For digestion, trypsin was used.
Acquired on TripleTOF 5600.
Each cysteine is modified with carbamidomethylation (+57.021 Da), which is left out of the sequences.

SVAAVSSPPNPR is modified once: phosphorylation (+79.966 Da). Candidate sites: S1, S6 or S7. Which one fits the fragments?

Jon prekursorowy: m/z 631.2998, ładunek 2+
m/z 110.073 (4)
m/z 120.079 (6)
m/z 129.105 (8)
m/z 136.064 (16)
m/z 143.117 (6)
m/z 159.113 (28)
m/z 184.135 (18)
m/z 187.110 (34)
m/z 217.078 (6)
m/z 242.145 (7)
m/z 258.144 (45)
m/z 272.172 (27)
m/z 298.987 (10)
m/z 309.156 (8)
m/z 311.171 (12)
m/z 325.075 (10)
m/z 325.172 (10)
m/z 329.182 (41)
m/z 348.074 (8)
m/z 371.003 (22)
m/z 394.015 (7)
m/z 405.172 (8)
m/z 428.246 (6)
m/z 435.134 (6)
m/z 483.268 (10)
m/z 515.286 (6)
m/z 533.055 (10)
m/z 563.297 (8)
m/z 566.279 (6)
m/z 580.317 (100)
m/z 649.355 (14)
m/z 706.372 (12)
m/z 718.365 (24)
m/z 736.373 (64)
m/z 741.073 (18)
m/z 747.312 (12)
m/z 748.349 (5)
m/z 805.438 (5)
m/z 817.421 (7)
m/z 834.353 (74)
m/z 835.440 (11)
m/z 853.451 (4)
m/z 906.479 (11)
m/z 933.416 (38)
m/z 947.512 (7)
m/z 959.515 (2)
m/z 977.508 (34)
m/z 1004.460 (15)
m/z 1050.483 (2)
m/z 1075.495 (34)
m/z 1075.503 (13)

S7 fits b6 at 515.286 and y6 at 747.312; the alternative, S6, fails to. Compatible with b3 at 258.144, b4 at 329.182 and y7 at 834.353: S7. Not compatible: S1. The site turns out to be S7: SVAAVSS[+79.9663]PPNPR.

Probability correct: 99%
Assignments:
159.113 a2
187.110 b2
258.144 b3
272.172 y2
309.156 internal PPN
311.171 b4-H2O
325.172 y6-H3PO4++
329.182 b4
428.246 b5
483.268 y4
515.286 b6
563.297 y5-NH3
580.317 y5
736.373 y7-H3PO4
747.312 y6
834.353 y7
835.440 y8-H3PO4
906.479 y9-H3PO4
933.416 y8
977.508 y10-H3PO4
1004.460 y9
1075.495 y10